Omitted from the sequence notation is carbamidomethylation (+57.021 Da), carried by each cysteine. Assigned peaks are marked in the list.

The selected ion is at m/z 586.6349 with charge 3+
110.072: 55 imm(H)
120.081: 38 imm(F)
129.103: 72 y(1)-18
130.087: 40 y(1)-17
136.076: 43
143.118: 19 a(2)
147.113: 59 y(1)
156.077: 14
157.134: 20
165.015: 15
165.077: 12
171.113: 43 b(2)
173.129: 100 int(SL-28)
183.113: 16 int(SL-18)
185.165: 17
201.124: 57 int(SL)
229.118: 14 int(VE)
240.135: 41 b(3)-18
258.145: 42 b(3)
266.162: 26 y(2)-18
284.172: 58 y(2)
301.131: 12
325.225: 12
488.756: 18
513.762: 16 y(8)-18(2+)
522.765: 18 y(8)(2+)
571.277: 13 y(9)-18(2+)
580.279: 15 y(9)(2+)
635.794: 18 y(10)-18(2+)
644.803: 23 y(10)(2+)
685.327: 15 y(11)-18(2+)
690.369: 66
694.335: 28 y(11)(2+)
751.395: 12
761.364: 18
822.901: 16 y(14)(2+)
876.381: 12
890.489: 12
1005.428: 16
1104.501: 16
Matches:
  LGSLVEN[Deamidated]NERVFDHK	very likely, 95%
Mods: deamidation on N7; Elemental formula: C76H120N22O26; Monoisotopic mass: 1756.8744 Da; Mass error: +4.8 ppm; Precursor neutral mass: 1756.883 Da

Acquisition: Origin (species): Homo sapiens. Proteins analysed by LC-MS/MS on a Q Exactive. Experimental condition: method: Q Exactive, LC-MS/MS. The proteins were cleaved with trypsin. The technique used to fragment the peptides was HCD.